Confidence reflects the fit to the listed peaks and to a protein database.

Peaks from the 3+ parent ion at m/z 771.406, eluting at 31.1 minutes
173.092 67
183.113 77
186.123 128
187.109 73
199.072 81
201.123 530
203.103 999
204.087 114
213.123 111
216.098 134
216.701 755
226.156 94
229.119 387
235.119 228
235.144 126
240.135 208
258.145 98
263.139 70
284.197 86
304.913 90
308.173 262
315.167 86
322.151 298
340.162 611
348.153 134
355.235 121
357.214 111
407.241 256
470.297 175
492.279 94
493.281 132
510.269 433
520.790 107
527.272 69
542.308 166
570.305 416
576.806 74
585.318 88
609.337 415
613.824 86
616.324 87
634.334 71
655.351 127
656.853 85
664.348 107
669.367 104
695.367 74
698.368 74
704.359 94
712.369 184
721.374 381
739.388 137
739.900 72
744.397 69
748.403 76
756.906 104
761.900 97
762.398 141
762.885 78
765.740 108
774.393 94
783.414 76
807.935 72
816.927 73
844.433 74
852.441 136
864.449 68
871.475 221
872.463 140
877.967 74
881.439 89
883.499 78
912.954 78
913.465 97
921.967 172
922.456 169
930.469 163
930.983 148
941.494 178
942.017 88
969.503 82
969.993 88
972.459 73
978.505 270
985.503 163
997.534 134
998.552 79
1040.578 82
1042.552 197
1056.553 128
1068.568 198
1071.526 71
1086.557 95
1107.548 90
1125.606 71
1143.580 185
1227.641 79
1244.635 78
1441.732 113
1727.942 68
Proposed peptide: VEKIQRENATGTNVYVGIHPS
P(correct): 99%
Other contenders: nothing close
Chemical formula: C100H162N30O33; Intensity explained: 61%; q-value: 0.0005; Observed mass: 2311.196 Da; Order not shown by the fragments: V1-E2, Q5-E7, V14-Y15, P20-S21
Annotated peaks: {"173.092": "internal AT", "201.123": "a2", "203.103": "y2", "216.098": "internal TN", "229.119": "b2", "235.119": "internal HP", "235.144": "internal VY-CO", "240.135": "internal EK-H2O", "258.145": "internal EK", "263.139": "internal VY", "308.173": "internal GIH", "315.167": "internal TNV", "322.151": "y3-H2O", "340.162": "y3", "357.214": "b3", "407.241": "internal VGIH", "470.297": "b4", "510.269": "y5", "576.806": "b10-NH3²⁺", "585.318": "b10²⁺", "609.337": "y6", "613.824": "b11²⁺", "655.351": "b12-H2O²⁺", "664.348": "b12²⁺", "695.367": "y19³⁺", "712.369": "b13-H2O²⁺", "721.374": "b13²⁺", "761.900": "b14-H2O²⁺", "762.398": "b14-NH3²⁺", "765.740": "precursor-NH3³⁺", "852.441": "b15²⁺", "871.475": "y8", "883.499": "b7", "912.954": "y17-H2O²⁺", "921.967": "y17²⁺", "930.469": "b17²⁺", "969.503": "y18-H2O²⁺", "969.993": "y18-NH3²⁺", "978.505": "y18²⁺", "985.503": "y9", "997.534": "b8", "1040.578": "a9", "1042.552": "y19²⁺", "1068.568": "b9", "1086.557": "y10", "1143.580": "y11", "1244.635": "y12", "1441.732": "b13"}

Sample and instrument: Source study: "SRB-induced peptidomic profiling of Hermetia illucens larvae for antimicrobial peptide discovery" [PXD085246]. Species: Hermetia illucens. Undigested sample; no protease applied. Tandem mass spectra were obtained on Q Exactive HF-X by means of HCD fragmentation.